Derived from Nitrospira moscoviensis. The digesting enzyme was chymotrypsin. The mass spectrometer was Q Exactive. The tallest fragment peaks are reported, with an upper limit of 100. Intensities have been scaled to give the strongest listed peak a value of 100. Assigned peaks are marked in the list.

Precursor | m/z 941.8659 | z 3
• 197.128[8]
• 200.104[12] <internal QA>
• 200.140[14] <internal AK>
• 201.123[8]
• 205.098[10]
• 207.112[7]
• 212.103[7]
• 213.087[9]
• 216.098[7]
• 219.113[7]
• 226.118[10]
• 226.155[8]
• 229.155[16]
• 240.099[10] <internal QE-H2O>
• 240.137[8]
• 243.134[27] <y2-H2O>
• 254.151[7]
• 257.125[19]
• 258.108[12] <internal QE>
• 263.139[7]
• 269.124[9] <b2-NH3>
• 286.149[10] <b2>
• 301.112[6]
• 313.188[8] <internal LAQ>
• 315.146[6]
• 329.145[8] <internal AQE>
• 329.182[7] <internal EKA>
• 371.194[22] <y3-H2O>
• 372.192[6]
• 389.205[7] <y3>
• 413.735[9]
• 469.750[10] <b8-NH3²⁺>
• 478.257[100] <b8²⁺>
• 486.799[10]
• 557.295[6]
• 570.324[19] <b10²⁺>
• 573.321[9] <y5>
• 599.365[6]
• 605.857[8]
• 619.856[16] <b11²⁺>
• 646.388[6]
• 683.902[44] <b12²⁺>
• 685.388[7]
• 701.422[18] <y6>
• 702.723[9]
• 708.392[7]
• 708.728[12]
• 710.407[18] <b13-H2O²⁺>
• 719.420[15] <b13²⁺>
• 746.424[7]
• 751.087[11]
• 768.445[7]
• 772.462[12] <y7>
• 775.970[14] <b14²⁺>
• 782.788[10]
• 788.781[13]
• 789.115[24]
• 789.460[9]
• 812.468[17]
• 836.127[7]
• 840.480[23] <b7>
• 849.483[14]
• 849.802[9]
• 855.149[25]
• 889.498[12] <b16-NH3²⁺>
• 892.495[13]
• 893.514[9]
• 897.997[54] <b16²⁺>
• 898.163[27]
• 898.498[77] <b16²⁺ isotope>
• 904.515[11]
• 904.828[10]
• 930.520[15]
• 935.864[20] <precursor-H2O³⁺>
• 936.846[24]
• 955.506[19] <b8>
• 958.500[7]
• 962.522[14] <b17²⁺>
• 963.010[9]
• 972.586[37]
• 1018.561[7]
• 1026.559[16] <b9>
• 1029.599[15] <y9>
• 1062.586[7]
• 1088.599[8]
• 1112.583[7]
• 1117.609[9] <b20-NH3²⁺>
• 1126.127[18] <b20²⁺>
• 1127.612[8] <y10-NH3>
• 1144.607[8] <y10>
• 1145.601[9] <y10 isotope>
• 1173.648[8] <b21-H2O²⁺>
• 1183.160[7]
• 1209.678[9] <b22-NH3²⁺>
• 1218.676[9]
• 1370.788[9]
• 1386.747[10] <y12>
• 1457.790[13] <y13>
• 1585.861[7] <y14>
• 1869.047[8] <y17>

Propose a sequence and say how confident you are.
ERAKRQADALVKALEDEKAKLAQEL
Posterior probability: 0.99